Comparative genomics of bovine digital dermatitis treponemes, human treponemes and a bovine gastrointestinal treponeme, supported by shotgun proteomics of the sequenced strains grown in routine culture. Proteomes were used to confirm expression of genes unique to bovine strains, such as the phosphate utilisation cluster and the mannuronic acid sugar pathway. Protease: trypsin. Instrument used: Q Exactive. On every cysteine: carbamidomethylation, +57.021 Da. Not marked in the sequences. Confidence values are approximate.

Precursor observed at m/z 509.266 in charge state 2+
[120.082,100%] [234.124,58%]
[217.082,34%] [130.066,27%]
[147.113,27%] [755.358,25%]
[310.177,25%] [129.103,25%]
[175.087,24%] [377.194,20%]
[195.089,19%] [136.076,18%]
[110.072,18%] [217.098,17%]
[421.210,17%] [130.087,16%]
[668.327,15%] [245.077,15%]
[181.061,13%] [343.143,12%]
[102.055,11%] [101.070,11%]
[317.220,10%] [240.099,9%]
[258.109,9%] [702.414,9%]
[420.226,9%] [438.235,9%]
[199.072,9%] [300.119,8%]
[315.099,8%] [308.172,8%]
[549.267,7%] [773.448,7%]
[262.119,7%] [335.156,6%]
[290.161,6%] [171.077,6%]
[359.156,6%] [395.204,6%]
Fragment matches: y1 (147.113) | y3 (317.220) | y8 (702.414) | y9 (773.448) | b2 (245.077) | y1-H2O (129.103) | y1-NH3 (130.087) | a2 (217.082) | immonium E (102.055)
Call: DEAGGSAIAVK
Confidence in the match: 0.90
Other contenders: n/a
Elemental formula: C42H72N12O17
Monoisotopic mass: 1016.5138 Da
Bonds covered: 4 of 10
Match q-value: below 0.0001
Protein: ABC transporter, substrate-binding protein, family 3 (FUT82_03680, A0A0B7GX12)